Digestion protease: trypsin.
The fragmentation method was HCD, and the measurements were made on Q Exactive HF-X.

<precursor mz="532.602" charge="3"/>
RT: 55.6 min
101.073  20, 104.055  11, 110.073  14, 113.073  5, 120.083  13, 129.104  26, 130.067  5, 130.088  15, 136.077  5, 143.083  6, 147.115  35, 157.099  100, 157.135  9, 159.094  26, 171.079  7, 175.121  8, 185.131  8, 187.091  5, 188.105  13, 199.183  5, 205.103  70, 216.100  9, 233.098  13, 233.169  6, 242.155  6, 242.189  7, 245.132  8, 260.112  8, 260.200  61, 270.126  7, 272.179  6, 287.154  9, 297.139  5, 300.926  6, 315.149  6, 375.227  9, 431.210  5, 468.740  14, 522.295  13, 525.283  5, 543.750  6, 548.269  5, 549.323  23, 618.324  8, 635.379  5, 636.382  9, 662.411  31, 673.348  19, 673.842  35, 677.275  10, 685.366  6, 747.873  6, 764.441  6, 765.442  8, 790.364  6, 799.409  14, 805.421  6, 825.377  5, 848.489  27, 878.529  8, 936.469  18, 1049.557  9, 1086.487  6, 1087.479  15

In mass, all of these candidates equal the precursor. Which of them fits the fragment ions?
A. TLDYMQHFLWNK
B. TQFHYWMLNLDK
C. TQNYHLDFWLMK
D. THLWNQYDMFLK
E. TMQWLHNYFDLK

E. Totals of matched b and y ions: 2 for A, 4 for B, 2 for C, 3 for D and 13 for E.

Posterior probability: 99%
Ions assigned:
101.073,immonium Q
104.055,immonium M
110.073,immonium H
120.083,immonium F
129.104,y1-H2O
130.088,y1-NH3
136.077,immonium Y
147.115,y1
159.094,immonium W
205.103,a2
233.098,b2
242.189,y2-H2O
260.200,y2
287.154,QW-CO internal
315.149,QW internal
375.227,y3
468.740,y7(2+)
522.295,y4
525.283,y8(2+)
618.324,y9(2+)
673.348,y10-H2O(2+)
673.842,y10-NH3(2+)
685.366,y5
747.873,y11(2+)
799.409,y6
936.469,y7
1049.557,y8